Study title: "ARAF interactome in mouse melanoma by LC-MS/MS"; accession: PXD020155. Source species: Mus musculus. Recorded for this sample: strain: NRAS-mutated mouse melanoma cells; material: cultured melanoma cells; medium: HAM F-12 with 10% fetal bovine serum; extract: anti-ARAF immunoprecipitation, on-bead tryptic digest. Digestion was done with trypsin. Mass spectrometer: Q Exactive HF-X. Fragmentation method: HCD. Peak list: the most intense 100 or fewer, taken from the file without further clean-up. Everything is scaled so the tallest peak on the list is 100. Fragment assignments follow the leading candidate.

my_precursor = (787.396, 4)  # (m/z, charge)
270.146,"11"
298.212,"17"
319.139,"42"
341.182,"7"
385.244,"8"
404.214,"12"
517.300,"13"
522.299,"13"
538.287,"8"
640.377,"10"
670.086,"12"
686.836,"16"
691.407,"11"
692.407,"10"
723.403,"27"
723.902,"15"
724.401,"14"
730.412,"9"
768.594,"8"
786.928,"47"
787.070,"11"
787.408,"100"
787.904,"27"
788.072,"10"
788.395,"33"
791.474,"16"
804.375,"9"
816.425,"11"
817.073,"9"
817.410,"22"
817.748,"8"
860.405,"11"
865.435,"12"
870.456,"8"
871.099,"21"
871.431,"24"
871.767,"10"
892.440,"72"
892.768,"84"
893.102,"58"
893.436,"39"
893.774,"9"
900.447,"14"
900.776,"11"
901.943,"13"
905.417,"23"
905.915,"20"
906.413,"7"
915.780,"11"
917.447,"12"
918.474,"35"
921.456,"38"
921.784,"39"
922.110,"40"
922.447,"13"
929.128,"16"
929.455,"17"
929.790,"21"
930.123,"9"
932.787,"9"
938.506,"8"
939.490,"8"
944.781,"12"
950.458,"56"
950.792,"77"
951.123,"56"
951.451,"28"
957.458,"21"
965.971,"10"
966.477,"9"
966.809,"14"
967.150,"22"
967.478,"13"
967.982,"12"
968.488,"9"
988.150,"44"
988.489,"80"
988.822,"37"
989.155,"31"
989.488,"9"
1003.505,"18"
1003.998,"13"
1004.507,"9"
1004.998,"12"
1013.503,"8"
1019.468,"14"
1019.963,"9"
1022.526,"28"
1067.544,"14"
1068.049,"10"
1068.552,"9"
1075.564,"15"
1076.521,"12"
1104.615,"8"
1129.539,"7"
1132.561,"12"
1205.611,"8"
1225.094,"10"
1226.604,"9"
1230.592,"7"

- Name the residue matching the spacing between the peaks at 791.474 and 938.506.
  It works out to 147.032, which fits methionine (M) with oxidation (residue mass 147.035).

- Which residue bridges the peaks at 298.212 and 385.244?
  The interval measures 87.032 and matches serine (S), residue mass 87.032.

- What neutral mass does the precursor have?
  It is 3145.555 Da, since (m/z − 1.00728) × 4 gives that value.

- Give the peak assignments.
  522.299  y4+
791.474  y7+
938.506  y8+
1075.564  y9+
538.287  y9++
723.403  y12++
816.425  y14++
917.447  y16++
1003.505  y18++
1067.544  y19++
1225.094  y22++
817.073  y22+++
892.440  y24+++
921.456  y25+++
950.458  y26+++
988.150  y27+++
298.212  b3+
385.244  b4+
865.435  y15-NH3++
723.902  y12++ M+1
724.401  y12++ M+2
817.410  y22+++ M+1
817.748  y22+++ M+2
892.768  y24+++ M+1
893.102  y24+++ M+2
893.436  y24+++ M+3
921.784  y25+++ M+1
950.792  y26+++ M+1
951.123  y26+++ M+2
951.451  y26+++ M+3
988.489  y27+++ M+1
988.822  y27+++ M+2
989.155  y27+++ M+3
1003.998  y18++ M+1
1004.507  y18++ M+2
1068.049  y19++ M+1
1068.552  y19++ M+2

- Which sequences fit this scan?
  ALLSSPEGEEKATSDADLKEHM(ox)VGIIFSR
ID confidence: very strong, 99%
Other contenders: none

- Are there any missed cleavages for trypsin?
  Number missed: 2, directly after K11 and K19.

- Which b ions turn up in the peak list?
  b3 and b4.